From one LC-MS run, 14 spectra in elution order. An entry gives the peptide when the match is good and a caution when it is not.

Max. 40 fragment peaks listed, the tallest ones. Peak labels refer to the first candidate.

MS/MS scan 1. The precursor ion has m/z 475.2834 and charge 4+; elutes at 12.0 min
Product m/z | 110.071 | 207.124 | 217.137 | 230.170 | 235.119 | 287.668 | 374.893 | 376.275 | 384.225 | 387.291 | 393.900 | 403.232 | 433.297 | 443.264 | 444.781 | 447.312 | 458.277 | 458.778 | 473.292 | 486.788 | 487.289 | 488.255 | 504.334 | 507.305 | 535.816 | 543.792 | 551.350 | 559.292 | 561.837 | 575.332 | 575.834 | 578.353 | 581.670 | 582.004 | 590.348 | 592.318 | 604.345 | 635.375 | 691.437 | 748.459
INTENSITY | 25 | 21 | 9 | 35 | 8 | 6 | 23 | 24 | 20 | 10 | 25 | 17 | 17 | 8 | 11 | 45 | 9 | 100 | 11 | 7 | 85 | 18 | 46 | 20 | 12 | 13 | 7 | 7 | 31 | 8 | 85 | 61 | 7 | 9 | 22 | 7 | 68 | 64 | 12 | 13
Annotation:
376.275 y1 +K[TMT6plex]
447.312 y2 +A
578.353 y3 +M
691.437 y4 +I
443.264 y5²⁺ +H[Carbamidomethyl]
488.255 b2 +[TMT6plex]-EE
559.292 b3 +A
458.778 b4²⁺ +K[TMT6plex]
507.305 b5²⁺ +P
604.345 b6²⁺ +H[Carbamidomethyl]
403.232 b6³⁺
110.071 immonium H
230.170 whole tag
Proposed peptides:
#1 [TMT6plex]-EEAK[TMT6plex]PH[Carbamidomethyl]IMAK[TMT6plex] (fair)
Precursor neutral mass: 1897.104 Da

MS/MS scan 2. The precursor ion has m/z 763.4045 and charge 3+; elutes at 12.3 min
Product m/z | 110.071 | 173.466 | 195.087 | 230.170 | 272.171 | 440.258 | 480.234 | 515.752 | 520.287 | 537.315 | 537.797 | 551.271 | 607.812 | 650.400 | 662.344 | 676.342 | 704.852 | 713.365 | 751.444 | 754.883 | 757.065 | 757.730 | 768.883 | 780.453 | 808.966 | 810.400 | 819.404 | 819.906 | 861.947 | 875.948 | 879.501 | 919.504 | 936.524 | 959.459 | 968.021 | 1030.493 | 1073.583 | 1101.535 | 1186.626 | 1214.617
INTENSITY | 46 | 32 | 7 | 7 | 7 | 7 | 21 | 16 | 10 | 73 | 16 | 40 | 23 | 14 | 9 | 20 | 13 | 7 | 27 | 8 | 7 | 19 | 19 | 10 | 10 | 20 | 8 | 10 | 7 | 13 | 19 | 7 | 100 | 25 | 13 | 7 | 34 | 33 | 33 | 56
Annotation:
272.171 y2 +PR
440.258 y4 +PA
537.315 y5 +P
650.400 y6 +L
751.444 y7 +T
879.501 y8 +Q
936.524 y9 +G
1073.583 y10 +H
959.459 b6
480.234 b6²⁺
1030.493 b7 +A
515.752 b7²⁺
1101.535 b8 +A
551.271 b8²⁺
1214.617 b9 +L
607.812 b9²⁺
676.342 b10²⁺ +H
704.852 b11²⁺ +G
768.883 b12²⁺ +Q
819.404 b13²⁺ +T
875.948 b14²⁺ +L
520.287 y5-NH3
919.504 y9-NH3
810.400 b13-H2O²⁺
1186.626 a9
757.065 parent-H2O³⁺
195.087 int. HG
110.071 immonium H
230.170 whole tag
819.906 b13²⁺+i
Proposed peptides:
#1 [TMT6plex]-RAEEEDAALHGQTLPPAPR via the M+1 peak (firm)
Chemical formula: C95[13C]4H160N29[15N]O32; Share of listed intensity explained: 85%; Precursor neutral mass: 2287.192 Da (M+1 peak)

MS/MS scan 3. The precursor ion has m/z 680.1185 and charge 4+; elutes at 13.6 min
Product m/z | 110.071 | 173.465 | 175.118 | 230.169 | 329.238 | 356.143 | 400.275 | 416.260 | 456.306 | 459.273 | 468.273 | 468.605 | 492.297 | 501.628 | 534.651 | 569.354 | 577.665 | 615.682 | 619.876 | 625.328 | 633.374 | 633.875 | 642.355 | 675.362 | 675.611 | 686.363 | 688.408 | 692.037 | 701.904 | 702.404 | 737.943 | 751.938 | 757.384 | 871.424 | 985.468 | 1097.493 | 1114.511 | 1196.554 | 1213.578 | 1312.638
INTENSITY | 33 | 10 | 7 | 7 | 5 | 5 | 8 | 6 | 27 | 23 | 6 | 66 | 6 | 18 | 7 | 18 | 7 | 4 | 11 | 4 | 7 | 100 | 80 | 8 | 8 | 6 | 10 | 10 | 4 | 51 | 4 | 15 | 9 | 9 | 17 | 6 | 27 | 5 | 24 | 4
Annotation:
175.118 y1 +R
416.260 y3 +QL
642.355 y5 +PE
757.384 y6 +D
871.424 y7 +N
985.468 y8 +N
1114.511 y9 +E
1213.578 y10 +V
1312.638 y11 +V
329.238 b1 +[TMT6plex]-V
400.275 b2 +A
456.306 b5²⁺ +PGK[TMT6plex]
569.354 b7²⁺ +PE
633.875 b8²⁺ +E
702.404 b9²⁺ +H
468.605 b9³⁺
751.938 b10²⁺ +V
501.628 b10³⁺
534.651 b11³⁺ +V
577.665 b12³⁺ +E
615.682 b13³⁺ +N
692.037 b15³⁺ +ND
625.328 y5-NH3
1097.493 y9-NH3
1196.554 y10-NH3
675.362 parent-NH3⁴⁺
356.143 int. PEE
110.071 immonium H
230.169 whole tag
675.611 parent-NH3⁴⁺+i
Proposed peptides:
#1 [TMT6plex]-VAPGK[TMT6plex]PEEHVVENNDPEQLR via the M+2 peak (firm)
Chemical formula: C112[13C]8H193N31[15N]2O38; Share of listed intensity explained: 87%; Precursor neutral mass: 2716.445 Da (M+2 peak)

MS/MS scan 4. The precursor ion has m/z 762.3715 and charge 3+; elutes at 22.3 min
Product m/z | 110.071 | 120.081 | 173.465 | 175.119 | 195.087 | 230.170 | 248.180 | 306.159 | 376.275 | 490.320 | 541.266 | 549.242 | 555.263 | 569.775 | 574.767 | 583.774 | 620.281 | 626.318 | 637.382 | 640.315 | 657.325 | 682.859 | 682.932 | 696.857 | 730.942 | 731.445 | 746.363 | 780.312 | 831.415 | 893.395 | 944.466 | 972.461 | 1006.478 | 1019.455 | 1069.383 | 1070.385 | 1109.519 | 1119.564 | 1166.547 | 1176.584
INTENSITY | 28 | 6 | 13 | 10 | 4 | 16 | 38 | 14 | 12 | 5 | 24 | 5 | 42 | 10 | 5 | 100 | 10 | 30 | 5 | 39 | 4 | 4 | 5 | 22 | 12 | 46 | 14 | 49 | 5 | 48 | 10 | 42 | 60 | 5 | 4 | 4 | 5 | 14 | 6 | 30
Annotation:
175.119 y1 +R
306.159 y2 +M
549.242 y4 +NE
620.281 y5 +A
780.312 y6 +C[Carbamidomethyl]
893.395 y7 +I
1006.478 y8 +L
1119.564 y9 +I
1176.584 y10 +G
657.325 y11²⁺ +H
746.363 b6
972.461 b8 +PE
1109.519 b9 +H
555.263 b9²⁺
1166.547 b10 +G
583.774 b10²⁺
640.315 b11²⁺ +I
696.857 b12²⁺ +L
574.767 b10-H2O²⁺
944.466 a8
195.087 int. HG
110.071 immonium H
120.081 immonium F
230.170 whole tag
Proposed peptides:
#1 [TMT6plex]-Q[Ammonia-loss]GGGFSPEHGILIC[Carbamidomethyl]ANEMR (fair)
Precursor neutral mass: 2284.093 Da

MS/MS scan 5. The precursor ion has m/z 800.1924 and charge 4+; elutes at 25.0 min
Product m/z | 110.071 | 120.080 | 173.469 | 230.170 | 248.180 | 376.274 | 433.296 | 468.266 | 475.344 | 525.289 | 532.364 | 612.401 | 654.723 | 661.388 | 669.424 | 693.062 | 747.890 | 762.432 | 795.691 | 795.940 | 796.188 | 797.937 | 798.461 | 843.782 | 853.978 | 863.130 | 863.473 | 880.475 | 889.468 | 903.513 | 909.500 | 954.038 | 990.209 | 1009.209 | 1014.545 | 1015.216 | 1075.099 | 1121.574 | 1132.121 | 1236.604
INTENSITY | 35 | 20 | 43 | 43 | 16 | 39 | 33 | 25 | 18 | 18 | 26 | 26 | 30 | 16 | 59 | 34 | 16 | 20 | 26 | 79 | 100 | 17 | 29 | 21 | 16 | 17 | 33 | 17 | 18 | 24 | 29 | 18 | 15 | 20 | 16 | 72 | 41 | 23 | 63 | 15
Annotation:
376.274 y1 +K[TMT6plex]
475.344 y2 +V
669.424 y3 +H[Carbamidomethyl]
798.461 y4 +E
468.266 y5²⁺ +H
525.289 y6²⁺ +N
654.723 y12³⁺
693.062 y13³⁺ +D
661.388 b4
762.432 b5 +T
909.500 b6 +F
1121.574 b8 +PD
1236.604 b9 +D
853.978 b11²⁺ +K[TMT6plex]I
903.513 b12²⁺ +V
954.038 b13²⁺ +T
1075.099 b15²⁺ +LE
1132.121 b16²⁺ +N
843.782 b18³⁺ +HE
795.691 parent-H2O⁴⁺
795.940 parent-NH3⁴⁺
110.071 immonium H
120.080 immonium F
230.170 whole tag
796.188 parent-NH3⁴⁺+i
Proposed peptides:
#1 [TMT6plex]-GFQVTFPDDK[TMT6plex]IVTLENHEH[Carbamidomethyl]VK[TMT6plex] (fair)
#2 [TMT6plex]-GFQVTFPDDK[TMT6plex]IVTLENHE[Carbamidomethyl]HVK[TMT6plex] (speculative)
Precursor neutral mass: 3196.740 Da

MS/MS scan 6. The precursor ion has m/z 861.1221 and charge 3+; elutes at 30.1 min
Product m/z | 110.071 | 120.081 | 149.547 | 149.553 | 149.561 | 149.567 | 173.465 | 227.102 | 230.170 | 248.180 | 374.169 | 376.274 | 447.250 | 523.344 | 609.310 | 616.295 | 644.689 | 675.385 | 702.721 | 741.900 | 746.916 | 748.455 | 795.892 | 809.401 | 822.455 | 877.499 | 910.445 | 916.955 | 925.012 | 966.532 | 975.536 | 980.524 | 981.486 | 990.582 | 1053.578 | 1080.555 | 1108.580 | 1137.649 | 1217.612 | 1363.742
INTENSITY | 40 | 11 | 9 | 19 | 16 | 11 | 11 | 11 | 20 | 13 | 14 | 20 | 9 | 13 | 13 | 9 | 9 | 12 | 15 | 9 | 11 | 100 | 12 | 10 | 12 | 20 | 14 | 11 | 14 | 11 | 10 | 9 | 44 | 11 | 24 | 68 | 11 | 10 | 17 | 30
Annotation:
376.274 y1 +K[TMT6plex]
523.344 y2 +F
748.455 y4 +PQ
877.499 y5 +E
990.582 y6 +L
1137.649 y7 +F
1363.742 y9 +PE
809.401 b4
910.445 b5 +T
981.486 b6 +A
1080.555 b7 +V
1217.612 b8 +H
609.310 b8²⁺
795.892 b11²⁺ +PEF
916.955 b13²⁺ +LE
741.900 y10-H2O²⁺
227.102 int. PE
374.169 int. PEF
616.295 int. PEFLE
110.071 immonium H
120.081 immonium F
230.170 whole tag
Proposed peptides:
#1 [TMT6plex]-YTEWTAVHPEFLEPQFK[TMT6plex] via the M+1 peak (firm)
Chemical formula: C118[13C]8H180N24[15N]2O32; Share of listed intensity explained: 69%; Precursor neutral mass: 2580.344 Da (M+1 peak)

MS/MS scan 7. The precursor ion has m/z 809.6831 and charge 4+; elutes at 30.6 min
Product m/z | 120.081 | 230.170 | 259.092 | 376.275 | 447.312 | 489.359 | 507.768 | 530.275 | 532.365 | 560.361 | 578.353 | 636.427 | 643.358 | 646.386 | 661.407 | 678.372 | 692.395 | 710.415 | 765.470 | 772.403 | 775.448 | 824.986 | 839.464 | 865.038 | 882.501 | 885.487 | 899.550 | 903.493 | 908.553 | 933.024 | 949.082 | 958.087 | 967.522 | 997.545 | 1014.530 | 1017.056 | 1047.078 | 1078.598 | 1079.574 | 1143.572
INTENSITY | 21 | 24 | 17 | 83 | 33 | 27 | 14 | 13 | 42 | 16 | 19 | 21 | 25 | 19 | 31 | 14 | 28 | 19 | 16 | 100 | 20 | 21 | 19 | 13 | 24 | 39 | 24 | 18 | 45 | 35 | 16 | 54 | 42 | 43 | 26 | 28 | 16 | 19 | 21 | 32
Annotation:
376.275 y1 +K[TMT6plex]
489.359 y2 +L
636.427 y3 +F
765.470 y4 +E
1078.598 y7 +PSE
775.448 y9²⁺ +K[TMT6plex]N
824.986 y10²⁺ +V
882.501 y11²⁺ +D
933.024 y12²⁺ +T
997.545 y13²⁺ +E
1047.078 y14²⁺ +V
530.275 b3 +[TMT6plex]-ANN[Deamidated]
643.358 b4 +L
772.403 b5 +E
885.487 b6 +I
1014.530 b7 +E
1143.572 b8 +E
1079.574 b15²⁺
259.092 int. EE
120.081 immonium F
230.170 whole tag
Proposed peptides:
#1 [TMT6plex]-ANN[Deamidated]LEIEEVETDVK[TMT6plex]NPSEEFLK[TMT6plex] (tentative)
#2 [TMT6plex]-AN[Deamidated]NLEIEEVETDVK[TMT6plex]NPSEEFLK[TMT6plex] (tentative)
Precursor neutral mass: 3234.703 Da

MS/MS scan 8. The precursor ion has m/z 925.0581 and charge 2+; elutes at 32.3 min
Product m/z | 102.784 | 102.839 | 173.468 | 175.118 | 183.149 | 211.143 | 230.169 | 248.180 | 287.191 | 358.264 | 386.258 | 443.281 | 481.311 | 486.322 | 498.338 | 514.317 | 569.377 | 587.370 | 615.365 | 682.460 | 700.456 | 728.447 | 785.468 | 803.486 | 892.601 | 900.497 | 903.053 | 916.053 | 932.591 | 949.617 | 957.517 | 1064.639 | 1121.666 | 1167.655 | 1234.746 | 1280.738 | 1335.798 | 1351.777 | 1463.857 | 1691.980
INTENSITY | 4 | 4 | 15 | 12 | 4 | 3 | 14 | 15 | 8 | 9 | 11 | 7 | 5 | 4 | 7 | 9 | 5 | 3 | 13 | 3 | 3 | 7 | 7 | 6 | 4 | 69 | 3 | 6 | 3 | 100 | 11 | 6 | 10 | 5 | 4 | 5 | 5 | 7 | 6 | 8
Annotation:
175.118 y1 +R
498.338 y4 +PIL
569.377 y5 +A
682.460 y6 +L
892.601 y8 +PL
949.617 y9 +G
1064.639 y10 +N[Deamidated]
1121.666 y11 +G
1234.746 y12 +L
1335.798 y13 +T
1463.857 y15 +GA
287.191 b1 +[TMT6plex]-G
386.258 b2 +V
443.281 b3 +G
514.317 b4 +A
615.365 b5 +T
728.447 b6 +L
785.468 b7 +G
900.497 b8 +N[Deamidated]
957.517 b9 +G
1167.655 b11 +PL
1280.738 b12 +L
1351.777 b13 +A
481.311 y4-NH3
932.591 y9-NH3
358.264 a2
486.322 a4
587.370 a5
700.456 a6
916.053 parent-H2O²⁺
183.149 int. PL-CO
211.143 int. PL
230.169 whole tag
Proposed peptides:
#1 [TMT6plex]-GVGATLGN[Deamidated]GPLLAPILR (firm)
Chemical formula: C81[13C]4H146N21[15N]O23; Error: -1.0 ppm; Share of listed intensity explained: 87%; Precursor neutral mass: 1848.102 Da

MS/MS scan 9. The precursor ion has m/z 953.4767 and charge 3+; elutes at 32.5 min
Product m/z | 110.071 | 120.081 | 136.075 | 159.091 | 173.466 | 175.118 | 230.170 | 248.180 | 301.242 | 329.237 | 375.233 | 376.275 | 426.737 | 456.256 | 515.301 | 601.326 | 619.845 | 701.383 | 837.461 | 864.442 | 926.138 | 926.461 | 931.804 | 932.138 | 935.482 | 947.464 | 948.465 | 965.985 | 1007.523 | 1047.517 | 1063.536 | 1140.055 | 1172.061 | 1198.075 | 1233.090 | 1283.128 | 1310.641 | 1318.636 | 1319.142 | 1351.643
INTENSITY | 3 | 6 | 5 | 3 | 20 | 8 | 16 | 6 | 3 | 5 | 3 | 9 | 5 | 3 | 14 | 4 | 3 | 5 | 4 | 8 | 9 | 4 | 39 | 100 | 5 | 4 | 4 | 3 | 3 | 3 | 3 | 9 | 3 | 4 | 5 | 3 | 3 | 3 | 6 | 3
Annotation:
175.118 y1 +R
375.233 y3 +LS
601.326 y5 +PE
1172.061 y19²⁺
329.237 b1 +[TMT6plex]-V
515.301 b3 +AD
701.383 b4 +W
864.442 b5 +Y
935.482 b6 +A
1063.536 b7 +Q
837.461 y7-NH3
1140.055 y19-CH4SO²⁺
1233.090 b19-H2O²⁺
301.242 a1
931.804 parent-CH4SO³⁺
947.464 parent-NH3³⁺
120.081 immonium F
136.075 immonium Y
159.091 immonium W
230.170 whole tag
932.138 parent-CH4SO³⁺+i
Proposed peptides:
#1 [TMT6plex]-VADWYAQSFEELTSM[Oxidation]PRPELSR via the M+1 peak (good)
Chemical formula: C124[13C]4H194N31[15N]O40S; Share of listed intensity explained: 73%; Precursor neutral mass: 2857.408 Da (M+1 peak)

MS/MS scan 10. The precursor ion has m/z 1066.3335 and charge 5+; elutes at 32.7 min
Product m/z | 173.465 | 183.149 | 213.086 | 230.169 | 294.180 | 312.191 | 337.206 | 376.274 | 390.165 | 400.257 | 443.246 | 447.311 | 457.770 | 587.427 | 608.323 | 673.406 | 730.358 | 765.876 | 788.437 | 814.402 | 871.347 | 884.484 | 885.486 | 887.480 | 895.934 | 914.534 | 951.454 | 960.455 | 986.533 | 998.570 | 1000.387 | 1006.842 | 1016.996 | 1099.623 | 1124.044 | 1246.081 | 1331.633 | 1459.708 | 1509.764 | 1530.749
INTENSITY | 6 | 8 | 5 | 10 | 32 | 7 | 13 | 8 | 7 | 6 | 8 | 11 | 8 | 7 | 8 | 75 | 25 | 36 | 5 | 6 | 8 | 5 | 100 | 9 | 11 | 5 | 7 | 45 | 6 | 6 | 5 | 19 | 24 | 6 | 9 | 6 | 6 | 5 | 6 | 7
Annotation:
376.274 y1 +K[TMT6plex]
447.311 y2 +A
673.406 y4 +PE
337.206 y4²⁺
788.437 y5 +D
885.486 y6 +P
443.246 y6²⁺
998.570 y7 +I
1099.623 y8 +T
587.427 b1 +[TMT6plex]-K[TMT6plex]
400.257 b3²⁺ +PD
914.534 b4 +D
457.770 b4²⁺
608.323 b6²⁺ +WD
1459.708 b8 +ED
730.358 b8²⁺
1530.749 b9 +A
765.876 b9²⁺
814.402 b10²⁺ +P
895.934 b11²⁺ +Y
960.455 b12²⁺ +E
1016.996 b13²⁺ +I
1124.044 b15²⁺ +VD
1246.081 b17²⁺ +ED
1509.764 b20²⁺ +AVK[TMT6plex]
1006.842 b20³⁺
951.454 b12-H2O²⁺
213.086 int. PD
294.180 int. PLT-H2O
312.191 int. PLT
390.165 int. PYE
230.169 whole tag
Proposed peptides:
#1 [TMT6plex]-K[TMT6plex]PDDWDEDAPYEIVDEDAVK[TMT6plex]PDDWLEDEPLTIPDPEAK[TMT6plex] via the M+1 peak (firm)
Chemical formula: C228[13C]16H365N47[15N]4O81; Share of listed intensity explained: 91%; Precursor neutral mass: 5326.631 Da (M+1 peak)

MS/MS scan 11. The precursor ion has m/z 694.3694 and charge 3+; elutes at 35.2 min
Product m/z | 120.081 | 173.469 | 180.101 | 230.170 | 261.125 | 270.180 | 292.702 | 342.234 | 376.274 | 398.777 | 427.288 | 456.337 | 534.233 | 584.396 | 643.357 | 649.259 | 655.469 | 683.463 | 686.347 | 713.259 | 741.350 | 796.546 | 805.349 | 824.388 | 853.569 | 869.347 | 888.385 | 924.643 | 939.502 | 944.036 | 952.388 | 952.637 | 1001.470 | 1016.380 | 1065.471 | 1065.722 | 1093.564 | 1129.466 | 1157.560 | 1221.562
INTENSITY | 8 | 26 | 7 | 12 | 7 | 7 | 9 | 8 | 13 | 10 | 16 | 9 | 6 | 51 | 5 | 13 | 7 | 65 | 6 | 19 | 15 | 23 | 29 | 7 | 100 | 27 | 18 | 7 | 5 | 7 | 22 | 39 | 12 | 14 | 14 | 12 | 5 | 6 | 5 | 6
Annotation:
713.259 y5
869.347 y7 +GV
1016.380 y8 +M[Oxidation]
1129.466 y9 +L
456.337 b2 +[TMT6plex]-LI
584.396 b3 +Q
683.463 b4 +V
796.546 b5 +L
853.569 b6 +G
952.637 b7 +V
1065.722 b8 +L
952.388 y8-CH4SO
1065.471 y9-CH4SO
1221.562 y11-CH4SO
655.469 a4
924.643 a7
261.125 int. LM[Oxidation]
270.180 int. VLG
230.170 whole tag
Proposed peptides:
#1 [TMT6plex]-LIQVLGVLM[Oxidation]GVDMEM[Dioxidation]R (tentative)
#2 [TMT6plex]-LIQVLGVLM[Oxidation]GVDM[Dioxidation]EMR (speculative)
Precursor neutral mass: 2080.086 Da

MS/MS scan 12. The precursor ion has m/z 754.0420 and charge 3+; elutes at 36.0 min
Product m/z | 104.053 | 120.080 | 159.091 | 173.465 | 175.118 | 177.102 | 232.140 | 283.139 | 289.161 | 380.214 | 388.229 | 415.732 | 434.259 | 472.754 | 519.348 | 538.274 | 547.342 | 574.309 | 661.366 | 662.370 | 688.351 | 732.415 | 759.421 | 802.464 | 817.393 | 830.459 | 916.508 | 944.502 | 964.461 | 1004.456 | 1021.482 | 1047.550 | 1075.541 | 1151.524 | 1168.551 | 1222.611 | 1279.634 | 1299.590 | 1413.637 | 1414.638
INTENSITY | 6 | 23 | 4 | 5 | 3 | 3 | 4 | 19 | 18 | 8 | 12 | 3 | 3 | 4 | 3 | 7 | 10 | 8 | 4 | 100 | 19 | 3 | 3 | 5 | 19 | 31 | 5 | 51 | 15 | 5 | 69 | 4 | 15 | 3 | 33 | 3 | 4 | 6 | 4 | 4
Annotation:
175.118 y1 +R
232.140 y2 +G
289.161 y3 +G
388.229 y4 +V
574.309 y5 +W
688.351 y6 +N
817.393 y7 +E
964.461 y8 +F
1021.482 y9 +G
1168.551 y10 +F
434.259 b2 +[TMT6plex]-FG
547.342 b3 +I
662.370 b4 +D
759.421 b5 +P
830.459 b6 +A
944.502 b7 +N
1004.456 y9-NH3
1151.524 y10-NH3
519.348 a3
802.464 a6
916.508 a7
283.139 int. PAN
104.053 immonium M
120.080 immonium F
159.091 immonium W
Proposed peptides:
#1 [TMT6plex]-FGIDPANM[Oxidation]FGFENWVGGR via the M+1 peak (good)
Chemical formula: C101[13C]4H148N25[15N]O28S; Share of listed intensity explained: 86%; Precursor neutral mass: 2259.104 Da (M+1 peak)

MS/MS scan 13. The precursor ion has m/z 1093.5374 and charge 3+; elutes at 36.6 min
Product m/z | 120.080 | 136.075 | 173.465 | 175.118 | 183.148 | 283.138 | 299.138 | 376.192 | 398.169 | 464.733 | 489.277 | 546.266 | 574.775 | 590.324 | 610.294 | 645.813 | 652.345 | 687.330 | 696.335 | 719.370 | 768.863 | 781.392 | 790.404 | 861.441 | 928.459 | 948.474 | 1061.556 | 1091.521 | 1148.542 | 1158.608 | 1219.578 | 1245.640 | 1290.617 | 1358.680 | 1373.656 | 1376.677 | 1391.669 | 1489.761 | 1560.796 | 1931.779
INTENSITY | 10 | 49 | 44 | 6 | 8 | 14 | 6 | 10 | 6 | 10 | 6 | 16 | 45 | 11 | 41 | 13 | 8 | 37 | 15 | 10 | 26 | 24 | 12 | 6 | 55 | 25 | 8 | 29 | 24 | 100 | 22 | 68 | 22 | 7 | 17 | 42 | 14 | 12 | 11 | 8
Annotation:
175.118 y1 +R
376.192 y3 +SN
489.277 y4 +I
590.324 y5 +T
719.370 y6 +E
790.404 y7 +A
861.441 y8 +A
948.474 y9 +S
1061.556 y10 +I
1158.608 y11 +P
1245.640 y12 +S
1376.677 y13 +M
1489.761 y14 +I
1560.796 y15 +A
652.345 b4
781.392 b5 +E
928.459 b6 +F
1091.521 b7 +Y
1148.542 b8 +G
1219.578 b9 +A
1290.617 b10 +A
1391.669 b11 +T
1358.680 y13-H2O
1373.656 b11-H2O
398.169 int. YYA
120.080 immonium F
136.075 immonium Y
Proposed peptides:
#1 [TMT6plex]-STFSEFYGAATYYAIMSPISAAETISNR via the M+1 peak (firm)
Chemical formula: C145[13C]4H222N33[15N]O47S; Share of listed intensity explained: 68%; Precursor neutral mass: 3277.590 Da (M+1 peak)

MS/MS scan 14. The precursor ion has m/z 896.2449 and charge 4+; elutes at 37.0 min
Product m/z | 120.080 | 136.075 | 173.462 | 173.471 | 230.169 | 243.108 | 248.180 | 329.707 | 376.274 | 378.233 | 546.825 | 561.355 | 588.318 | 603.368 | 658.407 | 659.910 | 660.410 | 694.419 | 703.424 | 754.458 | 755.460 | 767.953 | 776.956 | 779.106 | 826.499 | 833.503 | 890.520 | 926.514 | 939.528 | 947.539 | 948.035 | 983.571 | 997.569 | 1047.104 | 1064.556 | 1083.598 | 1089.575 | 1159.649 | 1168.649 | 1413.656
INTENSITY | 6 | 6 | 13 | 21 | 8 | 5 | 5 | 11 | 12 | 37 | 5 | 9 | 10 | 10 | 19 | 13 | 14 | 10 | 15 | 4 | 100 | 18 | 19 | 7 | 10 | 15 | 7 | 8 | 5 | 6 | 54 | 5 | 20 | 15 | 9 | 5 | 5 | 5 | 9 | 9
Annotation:
376.274 y1 +K[TMT6plex]
561.355 y3 +GQ
658.407 y4 +P
329.707 y4²⁺
755.460 y5 +P
378.233 y5²⁺
826.499 y6 +A
1083.598 y8 +EQ
546.825 b5²⁺
603.368 b6²⁺ +L
659.910 b7²⁺ +L
703.424 b8²⁺ +S
776.956 b9²⁺ +F
833.503 b10²⁺ +I
890.520 b11²⁺ +N
948.035 b12²⁺ +D
997.569 b13²⁺ +V
1047.104 b14²⁺ +V
694.419 b8-H2O²⁺
767.953 b9-H2O²⁺
939.528 b12-NH3²⁺
1159.649 b16-NH3²⁺
243.108 int. NQ
120.080 immonium F
136.075 immonium Y
230.169 whole tag
660.410 b7²⁺+i
Proposed peptides:
#1 [TMT6plex]-K[TMT6plex]QTFELLSFINDVVNQYEQAPPGQK[TMT6plex] via the M+1 peak (good)
#2 [TMT6plex]-K[TMT6plex]QTFELLSFINDVVN[Deamidated]QYEQAPPGQK[TMT6plex] (speculative)
Chemical formula: C155[13C]12H261N36[15N]3O47; Share of listed intensity explained: 80%; Precursor neutral mass: 3580.950 Da (M+1 peak)

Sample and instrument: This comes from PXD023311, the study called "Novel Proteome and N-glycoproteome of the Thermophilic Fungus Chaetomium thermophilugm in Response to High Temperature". Taxonomy: Thermochaetoides thermophila. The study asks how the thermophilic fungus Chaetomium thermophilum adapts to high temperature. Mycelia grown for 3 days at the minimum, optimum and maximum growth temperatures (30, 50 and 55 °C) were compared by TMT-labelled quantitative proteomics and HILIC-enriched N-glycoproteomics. Sample details: strain: CGMCC 3.17990; material: mycelium; medium: CCM medium; time: 3 days growth; temperature: 30, 50 and 55 °C mixed in one TMT set; fraction: 4. Protease used: trypsin. Setup: Q Exactive Plus, HCD.